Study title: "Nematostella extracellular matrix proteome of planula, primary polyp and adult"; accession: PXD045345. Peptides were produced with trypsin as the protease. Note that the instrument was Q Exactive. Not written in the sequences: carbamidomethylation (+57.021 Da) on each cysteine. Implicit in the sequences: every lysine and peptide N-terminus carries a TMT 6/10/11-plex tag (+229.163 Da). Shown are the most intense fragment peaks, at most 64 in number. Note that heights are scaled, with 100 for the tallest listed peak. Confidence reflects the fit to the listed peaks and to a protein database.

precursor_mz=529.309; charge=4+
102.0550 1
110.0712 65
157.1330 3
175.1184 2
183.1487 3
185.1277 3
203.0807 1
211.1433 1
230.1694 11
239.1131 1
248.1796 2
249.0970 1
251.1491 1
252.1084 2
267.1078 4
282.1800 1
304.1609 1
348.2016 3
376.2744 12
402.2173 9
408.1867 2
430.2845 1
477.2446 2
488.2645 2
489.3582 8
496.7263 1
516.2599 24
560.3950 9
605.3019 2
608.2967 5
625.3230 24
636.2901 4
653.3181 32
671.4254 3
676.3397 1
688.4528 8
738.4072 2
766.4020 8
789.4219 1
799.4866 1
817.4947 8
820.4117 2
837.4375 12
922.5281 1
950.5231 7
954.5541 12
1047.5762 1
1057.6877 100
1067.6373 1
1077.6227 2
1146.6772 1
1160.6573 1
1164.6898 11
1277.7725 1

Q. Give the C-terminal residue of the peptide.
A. K = lysine.

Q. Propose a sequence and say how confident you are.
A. GDNHIAIPLHEQALK, probability 0.99

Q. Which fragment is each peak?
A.
E immonium	102.0550
H immonium	110.0712
int(IA-CO)	157.1330
int(IP-CO)	183.1487
int(IA)	185.1277
int(IP)	211.1433
tag ion	230.1694
int(HE-CO)	239.1131
int(HE-H2O)	249.0970
int(HI)	251.1491
int(NH)	252.1084
int(HE)	267.1078
int(AIP)	282.1800
int(PLH)	348.2016
y(1)	376.2744
b(2)	402.2173
int(PLHE)	477.2446
a(3)	488.2645
y(2)	489.3582
b(3)	516.2599
y(3)	560.3950
int(PLHEQ)	605.3019
a(4)	625.3230
b(4)-NH3	636.2901
b(4)	653.3181
y(4)-NH3	671.4254
int(PLHEQA)	676.3397
y(4)	688.4528
a(5)	738.4072
b(5)	766.4020
y(5)-H2O	799.4866
y(5)	817.4947
b(6)-NH3	820.4117
b(6)	837.4375
a(7)	922.5281
b(7)	950.5231
y(6)	954.5541
b(8)	1047.5762
y(7)	1067.6373
y(8)-H2O	1146.6772
b(9)	1160.6573
y(8)	1164.6898
y(9)	1277.7725

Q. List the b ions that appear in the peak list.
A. b2, b3, b4, b5, b6, b7, b8 and b9.

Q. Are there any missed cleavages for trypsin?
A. There are none.

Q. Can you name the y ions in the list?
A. y1, y2, y3, y4, y5, y6, y7, y8 and y9.